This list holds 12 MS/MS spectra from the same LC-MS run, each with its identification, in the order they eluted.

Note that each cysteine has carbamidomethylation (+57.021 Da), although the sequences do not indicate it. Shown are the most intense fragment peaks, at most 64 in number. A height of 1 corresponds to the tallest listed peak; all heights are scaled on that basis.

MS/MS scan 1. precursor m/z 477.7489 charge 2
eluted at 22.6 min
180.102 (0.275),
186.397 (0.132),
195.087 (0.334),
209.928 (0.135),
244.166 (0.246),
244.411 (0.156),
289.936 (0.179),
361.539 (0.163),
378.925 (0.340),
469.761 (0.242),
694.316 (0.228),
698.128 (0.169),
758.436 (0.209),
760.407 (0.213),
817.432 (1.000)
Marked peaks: 760.407 -> y7 | 817.432 -> y8 +G | 195.087 -> b2 +HG
Call: HGFAAQAPR
ID confidence: probable, 90%
Backbone bonds with an ion: 2 of 8
Order not shown by the fragments: F3-R9

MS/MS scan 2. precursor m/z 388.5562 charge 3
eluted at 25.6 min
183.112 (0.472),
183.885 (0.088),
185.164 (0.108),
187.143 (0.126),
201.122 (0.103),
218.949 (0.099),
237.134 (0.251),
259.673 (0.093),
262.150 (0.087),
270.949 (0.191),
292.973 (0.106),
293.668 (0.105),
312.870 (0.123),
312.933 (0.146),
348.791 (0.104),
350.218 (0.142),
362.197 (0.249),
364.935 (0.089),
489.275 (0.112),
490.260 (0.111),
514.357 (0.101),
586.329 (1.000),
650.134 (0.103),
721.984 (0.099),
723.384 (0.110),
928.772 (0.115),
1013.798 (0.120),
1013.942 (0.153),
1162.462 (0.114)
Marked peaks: 262.150 -> y2 +SR | 489.275 -> y4 +VQ | 586.329 -> y5 +P | 293.668 -> y5++ | 723.384 -> y6 +H | 362.197 -> y6++ | 201.122 -> a2 | 350.218 -> int. LVH
Call: EVLVHPVQSR
ID confidence: probable, 90%
Backbone bonds with an ion: 4 of 9
Order not shown by the fragments: E1-V4, V7-Q8, S9-R10

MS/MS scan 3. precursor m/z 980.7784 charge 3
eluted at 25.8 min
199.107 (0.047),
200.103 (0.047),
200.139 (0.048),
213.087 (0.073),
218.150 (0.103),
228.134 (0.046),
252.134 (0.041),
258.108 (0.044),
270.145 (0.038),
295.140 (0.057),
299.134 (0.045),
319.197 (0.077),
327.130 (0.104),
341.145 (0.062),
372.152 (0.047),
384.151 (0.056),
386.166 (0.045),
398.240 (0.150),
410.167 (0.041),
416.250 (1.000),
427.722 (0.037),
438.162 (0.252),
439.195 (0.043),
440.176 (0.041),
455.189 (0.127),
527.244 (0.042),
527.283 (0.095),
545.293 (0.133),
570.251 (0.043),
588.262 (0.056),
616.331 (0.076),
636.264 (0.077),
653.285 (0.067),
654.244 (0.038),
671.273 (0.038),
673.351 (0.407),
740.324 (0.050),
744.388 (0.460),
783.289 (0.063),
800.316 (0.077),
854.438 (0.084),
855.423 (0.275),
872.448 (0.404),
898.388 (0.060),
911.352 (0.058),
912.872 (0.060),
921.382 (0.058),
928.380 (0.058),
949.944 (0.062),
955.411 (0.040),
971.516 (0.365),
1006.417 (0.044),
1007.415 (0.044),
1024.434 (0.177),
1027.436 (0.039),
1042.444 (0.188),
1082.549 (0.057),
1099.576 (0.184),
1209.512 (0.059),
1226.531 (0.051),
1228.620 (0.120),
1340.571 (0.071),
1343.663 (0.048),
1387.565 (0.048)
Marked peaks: 218.150 -> y2 +AK | 319.197 -> y3 +T | 416.250 -> y4 +P | 545.293 -> y5 +E | 616.331 -> y6 +A | 673.351 -> y7 +G | 744.388 -> y8 +A | 872.448 -> y9 +Q | 971.516 -> y10 +V | 1099.576 -> y11 +Q | 1228.620 -> y12 +E | 949.944 -> y19++ | 341.145 -> b4 | 455.189 -> b5 +N | 653.285 -> b7 +PT | 740.324 -> b8 +S | 898.388 -> b10 +GT | 955.411 -> b11 +G | 1042.444 -> b12 +S | 1226.531 -> b14 +PS | 1340.571 -> b15 +N | 200.139 -> y2-H2O | 398.240 -> y4-H2O | 527.283 -> y5-H2O | 854.438 -> y9-H2O | 855.423 -> y9-NH3 | 427.722 -> y9-H2O++ | 1082.549 -> y11-NH3 | 438.162 -> b5-NH3 | 636.264 -> b7-NH3 | 1024.434 -> b12-H2O | 1209.512 -> b14-NH3 | 199.107 -> int. PT | 200.103 -> int. QA | 213.087 -> int. PD | 228.134 -> int. QV | 252.134 -> int. PTA-H2O | 258.108 -> int. EQ | 270.145 -> int. PTA | 299.134 -> int. PSN | 327.130 -> int. PDN | 372.152 -> int. NEQ | 384.151 -> int. GPDN | 386.166 -> int. SPSN
Call: AGPDNPTSGTGSPSNSGNNEQVQAGAEPTAK
ID confidence: secure, 99%
Backbone bonds with an ion: 20 of 30
Order not shown by the fragments: A1-D4, P6-T7, G9-T10, P13-S14, S16-N19, A30-K31

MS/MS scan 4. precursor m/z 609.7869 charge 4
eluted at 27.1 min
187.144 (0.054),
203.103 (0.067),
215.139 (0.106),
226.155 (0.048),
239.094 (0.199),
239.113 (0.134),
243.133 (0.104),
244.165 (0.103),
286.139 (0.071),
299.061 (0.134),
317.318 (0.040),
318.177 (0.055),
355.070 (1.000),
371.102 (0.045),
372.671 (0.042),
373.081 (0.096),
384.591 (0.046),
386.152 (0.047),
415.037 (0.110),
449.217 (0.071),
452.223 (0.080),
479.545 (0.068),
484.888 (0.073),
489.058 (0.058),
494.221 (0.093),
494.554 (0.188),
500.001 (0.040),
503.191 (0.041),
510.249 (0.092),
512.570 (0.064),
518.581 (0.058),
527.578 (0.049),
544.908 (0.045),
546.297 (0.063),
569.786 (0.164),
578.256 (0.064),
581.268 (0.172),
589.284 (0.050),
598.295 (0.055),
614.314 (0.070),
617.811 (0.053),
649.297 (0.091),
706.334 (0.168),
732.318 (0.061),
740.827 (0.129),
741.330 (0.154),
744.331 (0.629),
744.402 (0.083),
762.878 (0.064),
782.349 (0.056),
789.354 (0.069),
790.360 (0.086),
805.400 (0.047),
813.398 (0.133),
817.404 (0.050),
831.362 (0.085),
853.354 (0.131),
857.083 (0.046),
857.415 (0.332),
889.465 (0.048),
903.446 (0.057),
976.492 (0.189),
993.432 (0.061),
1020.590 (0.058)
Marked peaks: 452.223 -> y3 +NYR | 581.268 -> y4 +E | 744.331 -> y5 +Y | 372.671 -> y5++ | 857.415 -> y6 +L | 239.113 -> b2 +TH | 386.152 -> b3 +M(+15.99) | 740.827 -> b12++ | 494.221 -> b12+++ | 790.360 -> b13++ +V | 732.318 -> b12-NH3++ | 741.330 -> b12++ M+1
Call: THM(+15.99)EELKEHTNNVLYENYR
ID confidence: probable, 90%
Backbone bonds with an ion: 7 of 18
Order not shown by the fragments: T1-H2, E4-N12, N17-R19

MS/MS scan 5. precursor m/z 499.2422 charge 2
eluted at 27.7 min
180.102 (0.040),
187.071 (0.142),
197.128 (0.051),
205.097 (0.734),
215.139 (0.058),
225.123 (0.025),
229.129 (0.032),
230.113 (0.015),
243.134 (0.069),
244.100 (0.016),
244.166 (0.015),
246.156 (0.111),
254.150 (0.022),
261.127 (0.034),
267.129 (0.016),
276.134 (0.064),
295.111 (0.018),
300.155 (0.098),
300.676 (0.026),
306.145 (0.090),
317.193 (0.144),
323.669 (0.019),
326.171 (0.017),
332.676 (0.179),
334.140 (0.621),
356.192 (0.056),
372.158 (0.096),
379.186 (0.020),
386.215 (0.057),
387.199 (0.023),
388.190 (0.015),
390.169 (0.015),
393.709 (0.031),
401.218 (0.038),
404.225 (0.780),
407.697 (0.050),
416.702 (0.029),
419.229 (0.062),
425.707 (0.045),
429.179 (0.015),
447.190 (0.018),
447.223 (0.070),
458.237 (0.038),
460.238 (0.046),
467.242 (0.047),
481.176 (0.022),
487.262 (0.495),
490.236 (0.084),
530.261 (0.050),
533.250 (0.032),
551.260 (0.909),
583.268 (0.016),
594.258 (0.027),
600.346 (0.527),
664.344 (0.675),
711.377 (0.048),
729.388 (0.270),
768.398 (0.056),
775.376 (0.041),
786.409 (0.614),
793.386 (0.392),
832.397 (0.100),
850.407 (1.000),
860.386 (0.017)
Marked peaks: 246.156 -> y2 +AR | 317.193 -> y3 +A | 404.225 -> y4 +S | 551.260 -> y5 +M(+15.99) | 276.134 -> y5++ | 664.344 -> y6 +L | 332.676 -> y6++ | 793.386 -> y7 +E | 850.407 -> y8 +G | 425.707 -> y8++ | 205.097 -> b2 +FG | 334.140 -> b3 +E | 447.223 -> b4 +L | 594.258 -> b5 +M(+15.99) | 229.129 -> y2-NH3 | 386.215 -> y4-H2O | 387.199 -> y4-NH3 | 487.262 -> y5-CH4SO | 533.250 -> y5-H2O | 267.129 -> y5-H2O++ | 600.346 -> y6-CH4SO | 300.676 -> y6-CH4SO++ | 323.669 -> y6-H2O++ | 729.388 -> y7-CH4SO | 775.376 -> y7-H2O | 388.190 -> y7-H2O++ | 786.409 -> y8-CH4SO | 832.397 -> y8-H2O | 393.709 -> y8-CH4SO++ | 416.702 -> y8-H2O++ | 530.261 -> b5-CH4SO | 306.145 -> a3 | 419.229 -> a4 | 467.242 -> p-CH4SO++ | 490.236 -> p-H2O++ | 187.071 -> int. GE | 215.139 -> int. EL-CO | 225.123 -> int. EL-H2O | 230.113 -> int. SAA | 243.134 -> int. EL | 261.127 -> int. LM(+15.99) | 300.155 -> int. GEL | 372.158 -> int. ELM(+15.99)-H2O | 390.169 -> int. ELM(+15.99) | 447.190 -> int. GELM(+15.99)
Call: FGELM(+15.99)SAAR
ID confidence: secure, 99%
Backbone bonds with an ion: 7 of 8
Order not shown by the fragments: A8-R9

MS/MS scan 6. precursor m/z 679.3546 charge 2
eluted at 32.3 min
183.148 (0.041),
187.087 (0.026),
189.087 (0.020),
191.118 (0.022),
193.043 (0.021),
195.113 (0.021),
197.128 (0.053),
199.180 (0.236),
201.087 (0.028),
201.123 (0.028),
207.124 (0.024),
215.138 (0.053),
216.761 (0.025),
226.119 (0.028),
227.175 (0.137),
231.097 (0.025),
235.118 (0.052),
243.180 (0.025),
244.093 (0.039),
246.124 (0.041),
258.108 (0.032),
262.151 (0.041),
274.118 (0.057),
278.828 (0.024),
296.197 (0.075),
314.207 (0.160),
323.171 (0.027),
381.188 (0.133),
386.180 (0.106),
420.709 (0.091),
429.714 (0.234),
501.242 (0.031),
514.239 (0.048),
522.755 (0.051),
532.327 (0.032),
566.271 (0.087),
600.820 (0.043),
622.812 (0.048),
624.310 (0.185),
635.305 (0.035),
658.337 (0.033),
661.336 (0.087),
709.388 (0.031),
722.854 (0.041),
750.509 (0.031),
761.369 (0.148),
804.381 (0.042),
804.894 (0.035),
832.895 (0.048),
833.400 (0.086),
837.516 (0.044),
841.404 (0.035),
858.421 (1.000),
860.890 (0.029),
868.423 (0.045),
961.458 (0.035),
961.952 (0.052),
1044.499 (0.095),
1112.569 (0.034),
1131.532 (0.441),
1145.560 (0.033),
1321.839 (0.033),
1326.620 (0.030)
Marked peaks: 624.310 -> y5 | 761.369 -> y6 +H | 381.188 -> y6++ | 858.421 -> y7 +P | 429.714 -> y7++ | 1044.499 -> y8 +W | 522.755 -> y8++ | 1131.532 -> y9 +S | 566.271 -> y9++ | 622.812 -> y10++ +I | 227.175 -> b2 +II | 314.207 -> b3 +S | 420.709 -> y7-H2O++ | 514.239 -> y8-NH3++ | 296.197 -> b3-H2O | 199.180 -> a2 | 201.123 -> int. IS | 207.124 -> int. PH-CO | 235.118 -> int. PH | 246.124 -> int. SW-CO | 274.118 -> int. SW
Call: IISWPHGYQTR
ID confidence: secure, 99%
Backbone bonds with an ion: 6 of 10
Order not shown by the fragments: G7-R11

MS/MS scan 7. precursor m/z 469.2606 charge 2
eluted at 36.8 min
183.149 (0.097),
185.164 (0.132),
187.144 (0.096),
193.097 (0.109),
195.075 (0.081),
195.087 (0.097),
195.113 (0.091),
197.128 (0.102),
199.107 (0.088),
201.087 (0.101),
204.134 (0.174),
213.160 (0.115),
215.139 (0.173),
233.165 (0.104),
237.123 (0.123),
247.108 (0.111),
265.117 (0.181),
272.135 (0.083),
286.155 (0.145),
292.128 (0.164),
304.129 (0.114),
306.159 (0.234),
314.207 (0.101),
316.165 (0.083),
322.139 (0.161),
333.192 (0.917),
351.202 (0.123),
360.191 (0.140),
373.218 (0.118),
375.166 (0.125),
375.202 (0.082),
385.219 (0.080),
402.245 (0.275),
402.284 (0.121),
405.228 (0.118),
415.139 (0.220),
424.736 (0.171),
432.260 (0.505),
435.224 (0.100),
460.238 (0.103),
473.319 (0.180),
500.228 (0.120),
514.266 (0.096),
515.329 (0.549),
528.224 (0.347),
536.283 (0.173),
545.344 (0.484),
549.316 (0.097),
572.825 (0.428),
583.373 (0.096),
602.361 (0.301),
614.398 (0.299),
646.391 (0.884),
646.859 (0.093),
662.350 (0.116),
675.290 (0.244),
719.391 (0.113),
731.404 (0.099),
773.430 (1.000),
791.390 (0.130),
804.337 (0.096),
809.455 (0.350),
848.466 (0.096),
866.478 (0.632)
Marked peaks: 333.192 -> y2 +WK | 432.260 -> y3 +V | 545.344 -> y4 +I | 646.391 -> y5 +T | 809.455 -> y6 +Y | 405.228 -> y6++ | 866.478 -> y7 +G | 292.128 -> b3 +AGY | 316.165 -> y2-NH3 | 848.466 -> y7-H2O | 424.736 -> y7-H2O++ | 375.166 -> b4-H2O | 304.129 -> int. GYT-H2O | 314.207 -> int. TIV | 322.139 -> int. GYT | 435.224 -> int. GYTI
Call: AGYTIVWK
ID confidence: secure, 99%
Backbone bonds with an ion: 6 of 7
Order not shown by the fragments: W7-K8
Likely interfering peptide: KYGIEAEVINLR/3 at m/z 468.93, with 402.245 -> y3 | 515.329 -> y4 | 614.398 -> y5 | 662.350 -> b6 | 791.390 -> b7

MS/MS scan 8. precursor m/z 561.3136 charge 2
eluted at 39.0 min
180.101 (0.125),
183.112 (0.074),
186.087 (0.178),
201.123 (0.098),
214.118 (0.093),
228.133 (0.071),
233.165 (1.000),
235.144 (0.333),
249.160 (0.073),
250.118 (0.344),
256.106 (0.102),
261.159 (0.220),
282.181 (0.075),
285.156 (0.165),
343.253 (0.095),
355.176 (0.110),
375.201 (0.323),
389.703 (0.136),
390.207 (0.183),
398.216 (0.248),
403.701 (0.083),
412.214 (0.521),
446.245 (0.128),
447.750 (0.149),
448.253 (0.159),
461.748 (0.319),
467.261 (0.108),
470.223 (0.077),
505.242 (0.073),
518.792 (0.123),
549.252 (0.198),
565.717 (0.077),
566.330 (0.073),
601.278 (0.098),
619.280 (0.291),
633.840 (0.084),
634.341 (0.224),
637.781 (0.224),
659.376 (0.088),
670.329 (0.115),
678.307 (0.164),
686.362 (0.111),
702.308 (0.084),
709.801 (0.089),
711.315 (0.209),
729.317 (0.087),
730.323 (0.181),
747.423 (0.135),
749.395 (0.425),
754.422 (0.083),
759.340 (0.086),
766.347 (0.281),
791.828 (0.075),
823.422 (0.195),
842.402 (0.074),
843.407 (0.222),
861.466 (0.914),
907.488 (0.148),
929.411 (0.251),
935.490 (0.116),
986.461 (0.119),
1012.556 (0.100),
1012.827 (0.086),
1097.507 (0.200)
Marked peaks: 634.341 -> y6 | 747.423 -> y7 +L | 861.466 -> y8 +N | 261.159 -> b2 +FI | 375.201 -> b3 +N | 233.165 -> a2
Call: FINLTDASIK
ID confidence: probable, 90%
Backbone bonds with an ion: 3 of 9
Order not shown by the fragments: F1-I2, T5-K10

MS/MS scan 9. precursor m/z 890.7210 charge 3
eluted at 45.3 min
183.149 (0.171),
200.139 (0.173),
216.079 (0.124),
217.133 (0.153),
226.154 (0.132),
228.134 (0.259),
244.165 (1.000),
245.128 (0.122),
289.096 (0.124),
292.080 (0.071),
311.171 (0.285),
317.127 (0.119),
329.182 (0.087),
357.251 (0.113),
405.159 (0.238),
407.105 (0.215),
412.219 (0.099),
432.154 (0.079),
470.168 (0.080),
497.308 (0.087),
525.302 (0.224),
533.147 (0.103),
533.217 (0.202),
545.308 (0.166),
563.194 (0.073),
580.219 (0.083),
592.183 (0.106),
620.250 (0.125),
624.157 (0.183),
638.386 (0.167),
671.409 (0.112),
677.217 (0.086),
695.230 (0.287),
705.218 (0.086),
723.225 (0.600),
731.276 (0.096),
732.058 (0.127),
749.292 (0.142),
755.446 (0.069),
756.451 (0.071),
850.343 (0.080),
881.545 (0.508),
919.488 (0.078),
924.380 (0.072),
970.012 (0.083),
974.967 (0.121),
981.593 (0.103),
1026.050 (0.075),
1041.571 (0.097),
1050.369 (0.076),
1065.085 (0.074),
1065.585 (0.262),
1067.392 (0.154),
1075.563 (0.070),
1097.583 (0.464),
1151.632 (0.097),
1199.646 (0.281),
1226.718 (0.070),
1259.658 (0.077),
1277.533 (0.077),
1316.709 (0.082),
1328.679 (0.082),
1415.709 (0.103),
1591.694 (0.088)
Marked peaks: 244.165 -> y2 +PK | 357.251 -> y3 +I | 671.409 -> y6 +SNI | 881.545 -> y8 +PI | 1041.571 -> y9 +C | 1199.646 -> y11 +TG | 1328.679 -> y12 +E | 1415.709 -> y13 +S | 292.080 -> b2 +CM | 407.105 -> b3 +D | 624.157 -> b5 +CG | 723.225 -> b6 +V | 226.154 -> y2-H2O | 705.218 -> b6-H2O | 695.230 -> a6 | 317.127 -> int. CGV | 405.159 -> int. PFC | 412.219 -> int. PISN | 432.154 -> int. DCGV | 525.302 -> int. PISNI | 533.217 -> int. PFCQ | 620.250 -> int. PFCQS | 638.386 -> int. PISNII | 749.292 -> int. PFCQSE
Call: CMDCGVPFCQSETGCPISNIIPK
ID confidence: secure, 99%
Backbone bonds with an ion: 12 of 22
Order not shown by the fragments: C1-M2, C4-G5, P7-Q10, T13-G14, P16-I17, S18-I20, P22-K23

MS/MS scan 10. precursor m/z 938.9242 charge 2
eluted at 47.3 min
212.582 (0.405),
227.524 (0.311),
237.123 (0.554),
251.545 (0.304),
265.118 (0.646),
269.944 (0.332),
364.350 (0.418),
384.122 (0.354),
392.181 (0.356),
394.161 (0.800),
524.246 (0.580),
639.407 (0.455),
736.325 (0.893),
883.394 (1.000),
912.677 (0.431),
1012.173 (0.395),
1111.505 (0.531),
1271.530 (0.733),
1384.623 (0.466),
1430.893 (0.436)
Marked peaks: 524.246 -> y4 | 736.325 -> y6 +PD | 883.394 -> y7 +F | 1111.505 -> y9 +DI | 1271.530 -> y10 +C | 1384.623 -> y11 +L | 265.118 -> b2 +TY | 394.161 -> b3 +E | 237.123 -> a2 | 392.181 -> int. YEV
Call: TYEVLCDIFPDGEYR
ID confidence: secure, 99%
Backbone bonds with an ion: 8 of 14
Order not shown by the fragments: T1-Y2, D7-I8, P10-D11, G12-R15

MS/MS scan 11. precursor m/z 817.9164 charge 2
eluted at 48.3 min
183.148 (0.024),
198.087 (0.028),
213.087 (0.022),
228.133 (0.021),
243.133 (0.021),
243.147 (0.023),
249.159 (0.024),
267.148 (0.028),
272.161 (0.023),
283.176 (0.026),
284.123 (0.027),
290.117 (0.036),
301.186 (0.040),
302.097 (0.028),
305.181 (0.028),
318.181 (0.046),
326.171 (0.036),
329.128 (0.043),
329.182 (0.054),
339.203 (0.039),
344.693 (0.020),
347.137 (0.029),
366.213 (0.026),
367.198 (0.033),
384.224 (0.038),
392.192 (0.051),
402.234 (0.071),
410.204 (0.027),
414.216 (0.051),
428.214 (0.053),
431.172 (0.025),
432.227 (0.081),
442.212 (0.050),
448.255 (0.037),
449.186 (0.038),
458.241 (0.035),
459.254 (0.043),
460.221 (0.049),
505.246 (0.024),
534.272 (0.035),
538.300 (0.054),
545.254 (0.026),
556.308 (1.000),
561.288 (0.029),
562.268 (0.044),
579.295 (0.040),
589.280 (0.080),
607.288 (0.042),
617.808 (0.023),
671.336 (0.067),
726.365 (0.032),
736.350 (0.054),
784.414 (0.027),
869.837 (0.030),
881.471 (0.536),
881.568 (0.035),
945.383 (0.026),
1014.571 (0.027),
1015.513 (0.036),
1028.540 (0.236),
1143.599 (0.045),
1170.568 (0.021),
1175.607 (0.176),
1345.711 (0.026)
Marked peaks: 305.181 -> y3 +SAK | 402.234 -> y4 +P | 459.254 -> y5 +G | 556.308 -> y6 +P | 671.336 -> y7 +D | 784.414 -> y8 +I | 881.471 -> y9 +P | 1028.540 -> y10 +F | 1175.607 -> y11 +F | 1345.711 -> y13 +GL | 290.117 -> b3 +MGT | 347.137 -> b4 +G | 460.221 -> b5 +L | 607.288 -> b6 +F | 384.224 -> y4-H2O | 538.300 -> y6-H2O | 329.128 -> b4-H2O | 442.212 -> b5-H2O | 589.280 -> b6-H2O | 736.350 -> b7-H2O | 432.227 -> a5 | 579.295 -> a6 | 213.087 -> int. DP | 272.161 -> int. TGL | 318.181 -> int. GLF | 326.171 -> int. PID | 329.182 -> int. GTGL | 410.204 -> int. PGPSA
Call: MGTGLFFPIDPGPSAK
ID confidence: secure, 99%
Backbone bonds with an ion: 11 of 15
Order not shown by the fragments: M1-T3, S14-K16

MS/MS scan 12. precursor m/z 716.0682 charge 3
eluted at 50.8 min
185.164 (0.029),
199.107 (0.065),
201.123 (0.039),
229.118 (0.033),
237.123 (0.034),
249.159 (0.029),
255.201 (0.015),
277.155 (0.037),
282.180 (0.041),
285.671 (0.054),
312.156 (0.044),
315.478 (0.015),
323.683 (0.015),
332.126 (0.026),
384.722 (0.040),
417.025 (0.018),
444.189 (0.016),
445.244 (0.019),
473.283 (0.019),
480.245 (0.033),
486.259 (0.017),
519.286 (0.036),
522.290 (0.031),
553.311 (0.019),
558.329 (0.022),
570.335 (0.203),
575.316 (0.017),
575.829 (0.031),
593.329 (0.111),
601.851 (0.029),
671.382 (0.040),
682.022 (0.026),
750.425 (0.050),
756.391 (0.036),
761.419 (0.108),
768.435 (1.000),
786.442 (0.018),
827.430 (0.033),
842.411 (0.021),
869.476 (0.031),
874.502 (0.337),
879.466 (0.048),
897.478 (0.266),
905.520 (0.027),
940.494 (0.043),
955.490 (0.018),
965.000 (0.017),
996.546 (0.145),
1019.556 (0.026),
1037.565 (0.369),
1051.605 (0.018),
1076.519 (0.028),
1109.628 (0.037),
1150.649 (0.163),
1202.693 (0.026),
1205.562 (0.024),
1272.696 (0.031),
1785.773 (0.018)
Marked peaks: 473.283 -> y4 | 570.335 -> y5 +P | 285.671 -> y5++ | 671.382 -> y6 +T | 768.435 -> y7 +P | 384.722 -> y7++ | 897.478 -> y8 +E | 996.546 -> y9 +V | 1109.628 -> y10 +L | 1272.696 -> y11 +Y | 282.180 -> b3 +API | 593.329 -> b6 +PDV | 761.419 -> b8 +PA | 874.502 -> b9 +I | 1037.565 -> b10 +Y | 1150.649 -> b11 +L | 553.311 -> y5-NH3 | 277.155 -> y5-NH3++ | 750.425 -> y7-H2O | 879.466 -> y8-H2O | 575.316 -> b6-H2O | 1019.556 -> b10-H2O | 199.107 -> int. PT | 201.123 -> int. VE-CO | 229.118 -> int. VE | 312.156 -> int. PDV | 445.244 -> int. PAIY | 480.245 -> int. PDVPA | 522.290 -> int. PIPDV | 558.329 -> int. PAIYL
Call: APIPDVPAIYLVEPTPANLR
ID confidence: secure, 99%
Backbone bonds with an ion: 11 of 19
Order not shown by the fragments: A1-I3, P4-V6, P7-A8, A17-R20

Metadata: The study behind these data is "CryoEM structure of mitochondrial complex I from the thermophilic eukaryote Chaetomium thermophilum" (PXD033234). Sample species: Thermochaetoides thermophila. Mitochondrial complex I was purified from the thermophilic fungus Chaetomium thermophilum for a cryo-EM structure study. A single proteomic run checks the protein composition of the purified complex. Protease: trypsin. Fragmentation was carried out by HCD, with Orbitrap Fusion Lumos as the instrument.